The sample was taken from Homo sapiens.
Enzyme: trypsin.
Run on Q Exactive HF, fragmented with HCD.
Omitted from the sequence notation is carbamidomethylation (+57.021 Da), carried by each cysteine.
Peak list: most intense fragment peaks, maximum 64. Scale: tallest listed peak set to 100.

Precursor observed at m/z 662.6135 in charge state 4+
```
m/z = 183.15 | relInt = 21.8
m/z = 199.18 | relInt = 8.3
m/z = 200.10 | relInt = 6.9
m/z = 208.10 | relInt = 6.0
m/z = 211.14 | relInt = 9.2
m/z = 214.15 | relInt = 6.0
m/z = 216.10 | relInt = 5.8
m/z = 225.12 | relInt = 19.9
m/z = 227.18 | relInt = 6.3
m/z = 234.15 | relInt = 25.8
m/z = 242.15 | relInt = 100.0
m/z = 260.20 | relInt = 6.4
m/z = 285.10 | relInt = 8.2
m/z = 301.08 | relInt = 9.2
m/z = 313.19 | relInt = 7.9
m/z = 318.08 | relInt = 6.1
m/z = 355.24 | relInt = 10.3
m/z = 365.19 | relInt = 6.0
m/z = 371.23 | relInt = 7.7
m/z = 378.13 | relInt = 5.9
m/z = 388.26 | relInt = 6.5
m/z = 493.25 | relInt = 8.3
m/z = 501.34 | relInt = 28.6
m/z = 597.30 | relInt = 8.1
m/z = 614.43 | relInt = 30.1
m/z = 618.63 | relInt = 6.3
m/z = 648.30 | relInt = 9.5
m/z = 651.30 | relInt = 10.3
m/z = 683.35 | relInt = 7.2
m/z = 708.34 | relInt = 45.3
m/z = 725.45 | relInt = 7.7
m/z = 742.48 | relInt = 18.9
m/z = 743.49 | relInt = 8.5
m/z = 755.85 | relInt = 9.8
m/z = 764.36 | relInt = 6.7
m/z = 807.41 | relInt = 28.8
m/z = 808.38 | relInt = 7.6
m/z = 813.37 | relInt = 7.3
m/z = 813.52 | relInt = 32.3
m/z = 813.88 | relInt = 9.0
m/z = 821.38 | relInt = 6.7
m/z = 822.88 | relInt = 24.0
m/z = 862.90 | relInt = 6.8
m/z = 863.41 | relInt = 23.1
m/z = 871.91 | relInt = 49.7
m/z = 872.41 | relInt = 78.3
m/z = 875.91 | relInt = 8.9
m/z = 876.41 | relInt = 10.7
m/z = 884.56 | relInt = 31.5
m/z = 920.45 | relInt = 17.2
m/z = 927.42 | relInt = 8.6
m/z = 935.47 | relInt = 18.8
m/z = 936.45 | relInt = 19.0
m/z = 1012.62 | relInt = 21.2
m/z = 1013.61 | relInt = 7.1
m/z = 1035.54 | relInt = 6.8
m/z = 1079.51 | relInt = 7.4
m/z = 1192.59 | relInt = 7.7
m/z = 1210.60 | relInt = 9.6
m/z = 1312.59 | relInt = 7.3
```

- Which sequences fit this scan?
  NLHQSGAVQTM[Oxidation]EPLIQAAQLLQLK (99%)

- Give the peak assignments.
  216.10 int SGA; 260.20 y2+; 313.19 int IQA; 355.24 int LIQ; 365.19 b3+; 371.23 y3-NH3+; 378.13 int TM[Oxidation]E; 388.26 y3+; 493.25 b4+; 501.34 y4+; 614.43 y5+; 648.30 b12-NH3++; 708.34 b7+; 725.45 y6-NH3+; 742.48 y6+; 807.41 b8+; 813.52 y7+; 884.56 y8+; 935.47 b9+; 1012.62 y9+; 1312.59 b12+

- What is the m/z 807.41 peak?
  m/z: 807.41 | Ion: b8+ | Description: the first 8 residues (NLHQSGAV), charge 1+

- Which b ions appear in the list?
  b3, b4, b7, b8, b9 and b12.

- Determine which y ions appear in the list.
  y2, y3, y4, y5, y6, y7, y8 and y9.

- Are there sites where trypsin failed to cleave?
  Count: 0.